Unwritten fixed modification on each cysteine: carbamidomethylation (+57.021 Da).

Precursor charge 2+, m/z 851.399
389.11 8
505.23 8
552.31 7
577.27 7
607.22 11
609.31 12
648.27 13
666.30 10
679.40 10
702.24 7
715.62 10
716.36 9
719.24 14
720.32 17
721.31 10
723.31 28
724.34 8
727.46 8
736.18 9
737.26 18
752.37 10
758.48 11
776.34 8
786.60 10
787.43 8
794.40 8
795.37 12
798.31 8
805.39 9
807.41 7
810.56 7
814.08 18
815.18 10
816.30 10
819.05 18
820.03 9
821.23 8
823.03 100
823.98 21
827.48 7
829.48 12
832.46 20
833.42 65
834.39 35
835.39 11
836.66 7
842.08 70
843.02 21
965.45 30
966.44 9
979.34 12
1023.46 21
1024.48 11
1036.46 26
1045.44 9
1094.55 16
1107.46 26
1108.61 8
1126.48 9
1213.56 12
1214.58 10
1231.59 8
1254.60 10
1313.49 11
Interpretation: TCDAFAALENGYTLR [almost certain, 99%]
Chemical formula: C73H112N20O25S
Theoretical neutral mass: 1700.7828 Da
Measured neutral mass: 1700.783 Da
Termini: one end was not made by the enzyme
What each peak is:
mz,ion
842.08,precursor-H2O²⁺
965.45,y8
723.31,y6
1036.46,y9
1107.46,y10
737.26,b7
719.24,b7-H2O
648.27,b6-H2O
979.34,b9
609.31,y5
1313.49,b12
666.30,b6
1254.60,y11
966.44,y8 isotope
389.11,y3
1108.61,y10 isotope
724.34,y6 isotope
552.31,y4
577.27,b5-H2O

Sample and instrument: Recorded for this sample: run type: standard; material: synthetic tryptic peptide pool. Fragmentation was carried out by CID, with Orbitrap Fusion ETD as the instrument. Fragment masses are of low resolution, good to about 0.5 m/z. The sample consists of synthetic peptides.